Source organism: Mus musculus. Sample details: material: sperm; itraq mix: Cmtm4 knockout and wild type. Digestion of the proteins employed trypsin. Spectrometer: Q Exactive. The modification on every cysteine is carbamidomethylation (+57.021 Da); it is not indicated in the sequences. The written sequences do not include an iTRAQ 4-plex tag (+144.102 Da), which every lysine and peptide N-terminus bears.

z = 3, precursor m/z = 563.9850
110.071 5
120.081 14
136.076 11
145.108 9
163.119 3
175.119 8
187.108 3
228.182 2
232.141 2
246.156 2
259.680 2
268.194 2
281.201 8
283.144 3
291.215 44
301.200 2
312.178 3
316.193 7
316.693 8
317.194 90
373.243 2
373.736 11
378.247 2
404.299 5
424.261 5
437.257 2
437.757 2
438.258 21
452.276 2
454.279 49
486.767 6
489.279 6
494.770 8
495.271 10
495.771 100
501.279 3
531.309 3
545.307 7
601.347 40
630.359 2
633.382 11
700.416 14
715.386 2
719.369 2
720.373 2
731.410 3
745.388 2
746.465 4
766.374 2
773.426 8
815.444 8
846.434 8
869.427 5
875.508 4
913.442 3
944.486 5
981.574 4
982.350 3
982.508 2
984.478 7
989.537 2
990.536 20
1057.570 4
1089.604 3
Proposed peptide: TKDIEDVFYK
Certainty: 0.99
Also possible: none
Molecular formula: C70[13C]9H124N15[15N]3O22
Explained intensity: 75%
Bond coverage: 9 of 9
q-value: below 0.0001
Source protein: Serine/arginine-rich splicing factor 1 (Srsf1, Q6PDM2)
Location: 29-38
Taxon: Mus musculus
Neutral mass: 1688.933 Da
Stretches of unproven order: none
Fragment assignments: imm. F at 120.081, imm. Y at 136.076, tag ion at 145.108, b(1) at 246.156, b(2)^2 at 259.680, y(1) at 291.215, b(3)^2 at 317.194, b(4)^2 at 373.736, y(2)-NH3 at 437.257, b(5)^2 at 438.258, y(2) at 454.279, b(6)-H2O^2 at 486.767, b(6)^2 at 495.771, b(7)^2 at 545.307, y(3) at 601.347, KDIE internal at 630.359, b(3) at 633.382, y(4) at 700.416, b(4) at 746.465, y(5) at 815.444, b(5) at 875.508, y(6) at 944.486, b(6) at 990.536, y(7) at 1057.570, b(7) at 1089.604